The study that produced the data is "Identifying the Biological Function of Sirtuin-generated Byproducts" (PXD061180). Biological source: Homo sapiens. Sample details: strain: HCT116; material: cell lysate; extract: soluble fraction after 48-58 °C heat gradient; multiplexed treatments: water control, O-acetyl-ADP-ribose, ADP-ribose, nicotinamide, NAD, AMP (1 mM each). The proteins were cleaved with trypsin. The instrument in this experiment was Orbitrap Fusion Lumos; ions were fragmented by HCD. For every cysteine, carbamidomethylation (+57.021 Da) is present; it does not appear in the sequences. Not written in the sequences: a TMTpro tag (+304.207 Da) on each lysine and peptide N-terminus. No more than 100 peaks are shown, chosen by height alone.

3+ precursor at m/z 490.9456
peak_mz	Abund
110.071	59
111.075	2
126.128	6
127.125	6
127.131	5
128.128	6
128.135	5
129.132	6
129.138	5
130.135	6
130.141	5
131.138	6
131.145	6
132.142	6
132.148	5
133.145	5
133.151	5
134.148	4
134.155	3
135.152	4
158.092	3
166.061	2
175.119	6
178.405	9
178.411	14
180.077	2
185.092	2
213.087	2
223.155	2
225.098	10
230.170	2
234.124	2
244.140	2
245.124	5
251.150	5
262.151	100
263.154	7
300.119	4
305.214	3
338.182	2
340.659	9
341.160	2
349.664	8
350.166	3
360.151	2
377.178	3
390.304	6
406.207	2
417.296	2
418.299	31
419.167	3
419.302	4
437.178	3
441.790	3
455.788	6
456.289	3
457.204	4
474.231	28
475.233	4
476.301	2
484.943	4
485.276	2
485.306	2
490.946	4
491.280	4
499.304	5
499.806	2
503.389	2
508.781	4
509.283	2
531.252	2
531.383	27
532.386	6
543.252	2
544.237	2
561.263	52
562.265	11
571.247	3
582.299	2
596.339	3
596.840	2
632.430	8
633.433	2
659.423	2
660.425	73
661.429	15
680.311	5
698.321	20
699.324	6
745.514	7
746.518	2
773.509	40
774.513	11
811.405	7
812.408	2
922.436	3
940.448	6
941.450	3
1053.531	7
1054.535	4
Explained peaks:
- immonium H, 110.071
- immonium H+i, 111.075
- tag reporter, 126.128
- tag reporter, 127.125
- tag reporter, 127.131
- tag reporter, 128.128
- tag reporter, 128.135
- tag reporter, 129.132
- tag reporter, 129.138
- tag reporter, 130.135
- tag reporter, 130.141
- tag reporter, 131.138
- tag reporter, 131.145
- tag reporter, 132.142
- tag reporter, 132.148
- tag reporter, 133.145
- tag reporter, 133.151
- tag reporter, 134.148
- tag reporter, 134.155
- tag reporter, 135.152
- y1-NH3, 158.092
- y1, 175.119
- internal SP, 185.092
- internal PD, 213.087
- internal LH-CO, 223.155
- internal HS, 225.098
- y2-H2O, 244.140
- y2-NH3, 245.124
- internal LH, 251.150
- y2, 262.151
- y2+i, 263.154
- internal SPD, 300.119
- whole tag, 305.214
- internal LHS, 338.182
- y6-H2O^2, 340.659
- y6-H2O^2+i, 341.160
- y6^2, 349.664
- y6^2+i, 350.166
- y3-NH3, 360.151
- y3, 377.178
- a1, 390.304
- y7^2, 406.207
- b1, 418.299
- b1+i, 419.302
- internal HSPD, 437.178
- b5^2, 455.788
- b5^2+i, 456.289
- y4-NH3, 457.204
- y4, 474.231
- y4+i, 475.233
- prec-H2O^3, 484.943
- prec-H2O^3+i, 485.276
- prec^3, 490.946
- prec^3+i, 491.280
- b6^2, 499.304
- b6^2+i, 499.806
- a2, 503.389
- b2, 531.383
- b2+i, 532.386
- y5-H2O, 543.252
- y5-NH3, 544.237
- y5, 561.263
- y5+i, 562.265
- b8-H2O^2, 596.339
- b8-H2O^2+i, 596.840
- a3, 632.430
- a3+i, 633.433
- b3, 660.425
- b3+i, 661.429
- y6-H2O, 680.311
- y6, 698.321
- y6+i, 699.324
- a4, 745.514
- a4+i, 746.518
- b4, 773.509
- b4+i, 774.513
- y7, 811.405
- y7+i, 812.408
- y8-H2O, 922.436
- y8, 940.448
- y8+i, 941.450
- y9, 1053.531
- y9+i, 1054.535
Best match: LIELHSPDSR, secure
Chemical formula: C58[13C]7H108N16[15N]2O20
Precursor error: -0.9 ppm
Intensity explained: 93%
Bonds covered: 9 of 9
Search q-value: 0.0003
From protein: Beta-2-syntrophin (SNTB2, Q13425)
Organism: Homo sapiens
Measured neutral mass: 1469.815 Da
Residues the ladder does not order: none